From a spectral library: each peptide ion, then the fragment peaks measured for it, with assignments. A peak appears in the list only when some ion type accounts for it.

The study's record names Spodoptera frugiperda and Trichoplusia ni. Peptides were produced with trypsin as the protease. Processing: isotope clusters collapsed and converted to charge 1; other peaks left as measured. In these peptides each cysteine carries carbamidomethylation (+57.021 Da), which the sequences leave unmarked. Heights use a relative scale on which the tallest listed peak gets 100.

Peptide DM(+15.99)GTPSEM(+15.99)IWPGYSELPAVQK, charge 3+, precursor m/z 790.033
129.102 6 [y1-H2O]
136.076 5 [Imm-Y]
147.112 3 [y1]
155.083 5 [internal-PG]
159.092 53 [Imm-W]
263.069 5 [b2]
275.172 5 [y2]
374.240 6 [y3]
405.176 4 [internal-PGYS]
421.137 9 [b4]
461.173 18 [internal-PSEM(+15.99)]
542.330 55 [y5]
574.256 16 [internal-PSEM(+15.99)I]
594.814 7 [y11^2]
647.302 7 [internal-PGYSEL]
655.420 7 [y6]
871.495 18 [y8]
881.314 7 [b8]
994.385 8 [b9]
1091.570 6 [y10]
1188.623 100 [y11]
Reliability: 0.99